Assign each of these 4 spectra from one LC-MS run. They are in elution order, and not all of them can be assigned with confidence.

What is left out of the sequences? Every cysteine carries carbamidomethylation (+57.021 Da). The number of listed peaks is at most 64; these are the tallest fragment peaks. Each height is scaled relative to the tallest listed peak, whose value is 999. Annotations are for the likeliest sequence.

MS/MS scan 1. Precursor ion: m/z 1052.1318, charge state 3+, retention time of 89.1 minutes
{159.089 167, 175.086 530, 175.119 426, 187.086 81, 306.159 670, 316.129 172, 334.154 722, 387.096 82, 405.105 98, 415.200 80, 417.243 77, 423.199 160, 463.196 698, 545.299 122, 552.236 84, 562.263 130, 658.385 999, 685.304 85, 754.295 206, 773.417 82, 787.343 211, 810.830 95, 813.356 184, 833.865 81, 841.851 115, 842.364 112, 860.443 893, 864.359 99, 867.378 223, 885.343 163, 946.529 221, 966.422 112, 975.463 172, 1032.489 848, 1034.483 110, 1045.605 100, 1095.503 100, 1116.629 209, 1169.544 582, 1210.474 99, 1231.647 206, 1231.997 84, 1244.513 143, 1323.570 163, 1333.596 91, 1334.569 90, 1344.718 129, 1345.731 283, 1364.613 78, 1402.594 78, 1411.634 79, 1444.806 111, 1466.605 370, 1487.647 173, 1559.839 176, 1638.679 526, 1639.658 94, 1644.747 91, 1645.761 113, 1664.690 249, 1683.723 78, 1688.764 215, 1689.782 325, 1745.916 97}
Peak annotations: y1 = 175.119, y3 = 417.243, y4 = 545.299, y5 = 658.385, y6 = 773.417, y7 = 860.443, y8 = 975.463, y9 = 1032.489, y10 = 1169.544, y15 = 1688.764, b2 = 334.154, b3 = 463.196, b4 = 562.263, b12 = 1466.605, b14 = 1664.690, y22-17^2+ = 1231.997, y25-17^2+ = 1402.594, a2 = 306.159, internal-WE = 316.129, internal-HGID = 423.199, imm(W) = 159.089, y15 isotope = 1689.782
Rank 1: FWEVISDEHGIDPTGTYHGDSDLQLER plus a potassium ion in place of a proton (+37.956 Da), site not determined [highly likely]

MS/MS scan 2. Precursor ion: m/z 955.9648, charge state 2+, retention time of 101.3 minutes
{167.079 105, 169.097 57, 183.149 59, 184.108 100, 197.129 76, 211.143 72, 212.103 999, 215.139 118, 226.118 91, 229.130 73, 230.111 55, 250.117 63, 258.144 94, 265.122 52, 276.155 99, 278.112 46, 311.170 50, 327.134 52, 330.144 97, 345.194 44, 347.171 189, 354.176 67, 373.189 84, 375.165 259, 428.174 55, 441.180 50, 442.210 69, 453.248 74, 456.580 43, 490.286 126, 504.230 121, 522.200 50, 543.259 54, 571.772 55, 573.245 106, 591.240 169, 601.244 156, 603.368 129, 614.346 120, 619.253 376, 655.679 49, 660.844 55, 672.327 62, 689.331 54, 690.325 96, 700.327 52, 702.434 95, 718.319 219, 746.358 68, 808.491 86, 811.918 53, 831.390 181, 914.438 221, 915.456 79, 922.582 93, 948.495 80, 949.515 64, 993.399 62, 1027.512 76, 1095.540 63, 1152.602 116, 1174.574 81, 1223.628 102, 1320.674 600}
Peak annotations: none
Rank 1: none found

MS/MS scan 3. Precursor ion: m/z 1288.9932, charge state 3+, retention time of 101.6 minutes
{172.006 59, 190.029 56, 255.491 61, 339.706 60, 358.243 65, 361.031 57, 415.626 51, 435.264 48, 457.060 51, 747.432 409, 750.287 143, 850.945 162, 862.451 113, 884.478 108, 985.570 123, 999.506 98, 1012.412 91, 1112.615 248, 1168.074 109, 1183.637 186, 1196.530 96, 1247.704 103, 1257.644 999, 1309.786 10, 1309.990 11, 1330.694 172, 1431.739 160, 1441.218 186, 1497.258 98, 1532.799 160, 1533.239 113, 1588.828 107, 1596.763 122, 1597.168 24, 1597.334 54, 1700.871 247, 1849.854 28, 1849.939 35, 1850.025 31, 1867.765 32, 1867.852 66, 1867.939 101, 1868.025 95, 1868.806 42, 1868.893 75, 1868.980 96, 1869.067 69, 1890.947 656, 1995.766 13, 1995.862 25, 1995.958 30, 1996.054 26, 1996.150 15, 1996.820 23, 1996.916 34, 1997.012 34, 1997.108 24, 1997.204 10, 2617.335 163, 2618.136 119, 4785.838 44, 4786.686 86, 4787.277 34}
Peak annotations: y7 = 747.432, y8 = 862.451, y10 = 1112.615, y11 = 1183.637, y12 = 1330.694, y13 = 1431.739, y14 = 1532.799, y16 = 1700.871, y16^2+ = 850.945, y18 = 1868.980, y22^2+ = 1168.074, y28^2+ = 1497.258, y30^2+ = 1596.763, y36^2+ = 1868.893, b10 = 985.570, b12 = 1247.704, b19 = 1997.012
Rank 1: KGSITSVQAIYVPADDLTDPAPATTFAHLDATTVLSR and a sodium ion in place of a proton (+21.982 Da), position not fixed by the fragments [about even]

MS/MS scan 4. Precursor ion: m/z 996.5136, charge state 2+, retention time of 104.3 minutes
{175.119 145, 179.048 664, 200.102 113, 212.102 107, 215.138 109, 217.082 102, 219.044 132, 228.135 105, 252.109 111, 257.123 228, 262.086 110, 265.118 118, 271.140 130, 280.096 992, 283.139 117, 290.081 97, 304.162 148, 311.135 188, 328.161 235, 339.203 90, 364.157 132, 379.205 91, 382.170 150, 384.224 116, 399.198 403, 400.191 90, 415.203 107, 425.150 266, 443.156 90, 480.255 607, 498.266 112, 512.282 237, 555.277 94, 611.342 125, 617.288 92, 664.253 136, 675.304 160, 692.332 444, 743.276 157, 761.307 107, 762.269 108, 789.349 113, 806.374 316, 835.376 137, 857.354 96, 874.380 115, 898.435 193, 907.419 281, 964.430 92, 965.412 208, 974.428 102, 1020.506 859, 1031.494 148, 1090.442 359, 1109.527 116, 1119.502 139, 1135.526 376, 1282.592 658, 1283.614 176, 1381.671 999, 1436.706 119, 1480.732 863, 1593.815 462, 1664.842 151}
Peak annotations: none
Rank 1: none found

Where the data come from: Proteins were subjected to digestion with trypsin. Spectrometer: Orbitrap Fusion Lumos.